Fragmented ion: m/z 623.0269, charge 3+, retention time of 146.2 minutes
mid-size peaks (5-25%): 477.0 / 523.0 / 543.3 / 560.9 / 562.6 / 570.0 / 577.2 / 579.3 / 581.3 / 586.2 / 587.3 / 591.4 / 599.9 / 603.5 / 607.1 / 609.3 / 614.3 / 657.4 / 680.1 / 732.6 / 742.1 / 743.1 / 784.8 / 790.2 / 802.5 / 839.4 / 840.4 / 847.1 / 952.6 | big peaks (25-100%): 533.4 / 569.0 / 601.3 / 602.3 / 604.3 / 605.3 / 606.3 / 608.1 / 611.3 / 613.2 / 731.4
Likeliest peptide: [+57.0215]-VNINDIILIALNTDLR
ID confidence: 0.30
Runners-up: none close
What each peak is: y6 = 731.4, y7 +A = 802.5, b5 = 613.2, b7 +II = 839.4, b8 +L = 952.6, b8²⁺ = 477.0, b9²⁺ +I = 533.4, b10²⁺ +A = 569.0, y5-NH3 = 601.3, b15²⁺ or y15-H2O²⁺ = 847.1, b5+i = 614.3

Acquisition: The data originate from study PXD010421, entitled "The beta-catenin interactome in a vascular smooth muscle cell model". Sample species: Rattus norvegicus. The proteins had been digested by trypsin. Spectra from LTQ Orbitrap Elite, fragmentation method CID. Fragment m/z values are accurate only to about 0.5.